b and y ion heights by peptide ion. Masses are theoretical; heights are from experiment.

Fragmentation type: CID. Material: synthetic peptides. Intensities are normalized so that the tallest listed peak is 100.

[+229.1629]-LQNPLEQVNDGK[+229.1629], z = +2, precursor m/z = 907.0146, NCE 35
343.254:19.0 "b(1)"
376.276:11.0 "y(1)"
433.297:100.0 "y(2)"
471.313:22.0 "b(2)"
509.772:1.0 "y(7)^2+"
548.324:5.0 "y(3)"
585.356:47.0 "b(3)"
614.840:2.0 "y(9)^2+"
662.367:11.0 "y(4)"
671.862:4.0 "y(10)^2+"
682.409:5.0 "b(4)"
761.435:15.0 "y(5)"
795.493:18.0 "b(5)"
889.494:19.0 "y(6)"
924.535:33.0 "b(6)"
1018.537:11.0 "y(7)"
1052.594:14.0 "b(7)"
1131.621:2.0 "y(8)"
1151.662:14.0 "b(8)"
1228.673:64.0 "y(9)"
1265.705:4.0 "b(9)"
1342.716:13.0 "y(10)"
1380.732:70.0 "b(10)"
1437.754:2.0 "b(11)"
1470.775:4.0 "y(11)"

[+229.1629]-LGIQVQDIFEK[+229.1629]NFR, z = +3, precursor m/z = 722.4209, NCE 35
322.187:2.0 "y(2)"
343.254:6.0 "b(1)"
397.248:12.0 "y(4)^2+"
400.276:6.0 "b(2)"
436.230:2.0 "y(3)"
461.769:1.0 "y(5)^2+"
513.360:10.0 "b(3)"
535.303:4.0 "y(6)^2+"
591.845:100.0 "y(7)^2+"
641.418:17.0 "b(4)"
649.359:4.0 "y(8)^2+"
713.388:2.0 "y(9)^2+"
740.487:9.0 "b(5)"
762.922:5.0 "y(10)^2+"
793.488:3.0 "y(4)"
826.952:6.0 "y(11)^2+"
865.516:6.0 "b(11)^2+"
868.545:4.0 "b(6)"
883.494:4.0 "y(12)^2+"
912.004:31.0 "y(13)^2+"
922.531:13.0 "y(5)"
983.572:41.0 "b(7)"
996.072:12.0 "b(13)^2+"
1069.599:6.0 "y(6)"
1096.656:3.0 "b(8)"
1182.683:4.0 "y(7)"
1243.725:1.0 "b(9)"
1297.710:2.0 "y(8)"
1372.767:2.0 "b(10)"
1425.769:2.0 "y(9)"

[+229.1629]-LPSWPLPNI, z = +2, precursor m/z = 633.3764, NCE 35
246.145:2.0 "y(2)"
343.254:65.0 "b(1)"
527.339:3.0 "b(3)"
553.334:45.0 "y(5)"
713.418:48.0 "b(4)"
739.414:3.0 "y(6)"
923.555:100.0 "b(6)"

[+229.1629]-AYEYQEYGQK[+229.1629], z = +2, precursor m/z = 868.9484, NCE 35
301.207:23.0 "b(1)"
376.276:24.0 "y(1)"
464.271:25.0 "b(2)"
504.334:11.0 "y(2)"
561.356:47.0 "y(3)"
593.313:93.0 "b(3)"
724.419:100.0 "y(4)"
756.377:38.0 "b(4)"
853.462:41.0 "y(5)"
884.435:43.0 "b(5)"
981.520:35.0 "y(6)"
1013.478:94.0 "b(6)"
1144.584:99.0 "y(7)"
1176.541:37.0 "b(7)"
1233.562:15.0 "b(8)"
1273.626:36.0 "y(8)"
1361.621:28.0 "b(9)"
1436.690:50.0 "y(9)"

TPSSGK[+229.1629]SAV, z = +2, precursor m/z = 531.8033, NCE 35
189.123:1.2 "y(2)"
199.108:14.1 "b(2)"
276.155:2.4 "y(3)"
286.140:7.1 "b(3)"
345.721:3.5 "y(5)^2+"
373.172:5.9 "b(4)"
389.237:3.5 "y(6)^2+"
394.229:36.5 "b(6)^2+"
430.193:3.5 "b(5)"
432.753:42.4 "y(7)^2+"
437.745:29.4 "b(7)^2+"
473.264:100.0 "b(8)^2+"
481.279:65.9 "y(8)^2+"
633.413:8.2 "y(4)"
690.435:29.4 "y(5)"
777.467:37.6 "y(6)"
787.451:8.2 "b(6)"
864.499:32.9 "y(7)"
874.483:2.4 "b(7)"

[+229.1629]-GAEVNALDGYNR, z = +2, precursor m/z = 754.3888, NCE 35
287.192:3.0 "b(1)"
358.229:3.0 "b(2)"
487.271:16.0 "b(3)"
509.247:96.0 "y(4)"
586.340:7.0 "b(4)"
624.274:4.0 "y(5)"
700.383:11.0 "b(5)"
737.358:3.0 "y(6)"
771.420:12.0 "b(6)"
808.395:4.0 "y(7)"
884.504:11.0 "b(7)"
922.438:7.0 "y(8)"
999.531:100.0 "b(8)"
1021.506:10.0 "y(9)"
1056.552:4.0 "b(9)"
1150.549:4.0 "y(10)"
1219.616:3.0 "b(10)"
1221.586:2.0 "y(11)"
1333.659:5.0 "b(11)"

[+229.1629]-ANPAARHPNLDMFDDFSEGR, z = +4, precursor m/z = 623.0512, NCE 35
232.140:4.0 "y(2)"
298.145:2.0 "y(5)^2+"
361.183:4.0 "y(3)"
386.883:13.0 "b(9)^3+"
405.743:4.0 "b(6)^2+"
413.172:2.0 "y(7)^2+"
415.250:8.0 "b(2)"
424.577:7.0 "b(10)^3+"
448.215:24.0 "y(4)"
462.919:100.0 "b(11)^3+"
474.272:35.0 "b(7)^2+"
486.707:14.0 "y(8)^2+"
506.600:35.0 "b(12)^3+"
512.303:1.0 "b(3)"
552.227:5.0 "y(9)^2+"
555.622:30.0 "b(13)^3+"
579.820:14.0 "b(9)^2+"
583.340:3.0 "b(4)"
593.965:64.0 "b(14)^3+"
595.283:21.0 "y(5)"
609.740:4.0 "y(10)^2+"
612.609:5.0 "y(15)^3+"
632.307:29.0 "b(15)^3+"
636.362:8.0 "b(10)^2+"
654.377:1.0 "b(5)"
666.282:3.0 "y(11)^2+"
681.330:24.0 "b(16)^3+"
692.318:6.0 "y(18)^3+"
693.876:41.0 "b(11)^2+"
710.310:30.0 "y(6)"
730.332:2.0 "y(19)^3+"
753.355:10.0 "b(18)^3+"
759.396:52.0 "b(12)^2+"
771.830:19.0 "y(13)^2+"
810.478:1.0 "b(6)"
825.337:37.0 "y(7)"
832.930:11.0 "b(13)^2+"
840.360:1.0 "y(14)^2+"
890.444:5.0 "b(14)^2+"
918.410:1.0 "y(15)^2+"
947.957:11.0 "b(15)^2+"
953.929:6.0 "y(16)^2+"
972.406:16.0 "y(8)"
1103.446:4.0 "y(9)"
1218.473:3.0 "y(10)"

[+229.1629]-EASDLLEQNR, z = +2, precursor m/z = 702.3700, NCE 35
289.162:1.0 "y(2)"
359.213:16.0 "b(1)"
417.220:23.0 "y(3)"
430.250:9.0 "b(2)"
517.282:5.0 "b(3)"
546.263:6.0 "y(4)"
632.309:100.0 "b(4)"
659.347:7.0 "y(5)"
745.393:28.0 "b(5)"
772.431:98.0 "y(6)"
858.477:31.0 "b(6)"
887.458:6.0 "y(7)"
974.490:13.0 "y(8)"
987.520:39.0 "b(7)"
1045.527:27.0 "y(9)"
1115.578:9.0 "b(8)"
1229.621:11.0 "b(9)"